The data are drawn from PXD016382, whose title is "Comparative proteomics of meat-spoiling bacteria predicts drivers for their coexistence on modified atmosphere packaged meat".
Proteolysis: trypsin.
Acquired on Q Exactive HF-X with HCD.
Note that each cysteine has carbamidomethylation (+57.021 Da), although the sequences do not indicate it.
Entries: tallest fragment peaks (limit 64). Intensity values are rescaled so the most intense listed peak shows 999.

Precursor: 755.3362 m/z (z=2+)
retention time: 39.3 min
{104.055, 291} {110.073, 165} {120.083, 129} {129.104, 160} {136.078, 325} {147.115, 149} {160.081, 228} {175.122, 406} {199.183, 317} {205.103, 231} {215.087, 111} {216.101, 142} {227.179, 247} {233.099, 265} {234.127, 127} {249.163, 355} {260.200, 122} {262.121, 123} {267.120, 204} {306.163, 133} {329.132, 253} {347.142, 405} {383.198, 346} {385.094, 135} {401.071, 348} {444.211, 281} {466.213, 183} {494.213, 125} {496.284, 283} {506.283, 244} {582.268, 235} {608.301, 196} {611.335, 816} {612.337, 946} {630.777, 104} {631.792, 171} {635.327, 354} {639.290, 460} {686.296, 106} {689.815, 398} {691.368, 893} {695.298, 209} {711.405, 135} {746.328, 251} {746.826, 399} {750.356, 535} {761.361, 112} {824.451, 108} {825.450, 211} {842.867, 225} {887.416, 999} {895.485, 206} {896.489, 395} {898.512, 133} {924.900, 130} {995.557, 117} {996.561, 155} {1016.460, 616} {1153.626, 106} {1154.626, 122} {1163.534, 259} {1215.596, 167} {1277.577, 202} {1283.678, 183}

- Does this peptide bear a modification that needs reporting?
  No, none.

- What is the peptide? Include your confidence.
  1) MTNFEHDESIMR (confidence 99%)

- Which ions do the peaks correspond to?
  175.122 y1, 306.163 y2, 506.283 y4, 635.327 y5, 750.356 y6, 887.416 y7, 444.211 y7^2+, 1016.460 y8, 1163.534 y9, 582.268 y9^2+, 1277.577 y10, 639.290 y10^2+, 689.815 y11^2+, 233.099 b2, 347.142 b3, 494.213 b4, 630.777 y10-NH3^2+, 215.087 b2-H2O, 329.132 b3-H2O, 205.103 a2, 746.328 parent-H2O^2+, 746.826 parent-NH3^2+, 216.101 int TN, 234.127 int NF-CO, 262.121 int NF, 104.055 M immonium, 110.073 H immonium, 120.083 F immonium

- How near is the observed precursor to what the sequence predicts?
  Referenced to the computed m/z of 755.3267, the error is +12.6 ppm.